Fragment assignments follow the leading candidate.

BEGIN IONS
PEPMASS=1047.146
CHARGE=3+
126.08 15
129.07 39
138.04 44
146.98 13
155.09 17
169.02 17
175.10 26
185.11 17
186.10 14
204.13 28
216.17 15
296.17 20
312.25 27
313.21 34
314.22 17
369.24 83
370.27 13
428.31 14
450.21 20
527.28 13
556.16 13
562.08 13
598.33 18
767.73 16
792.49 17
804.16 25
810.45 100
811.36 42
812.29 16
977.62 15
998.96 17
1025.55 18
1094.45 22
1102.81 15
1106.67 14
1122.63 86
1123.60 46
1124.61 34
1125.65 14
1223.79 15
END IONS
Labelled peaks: none made
Proposed peptides: no reliable match

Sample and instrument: Sample species: Mus musculus. The data come from Orbitrap Fusion Lumos. Expect fragment mass errors of up to 0.5 m/z.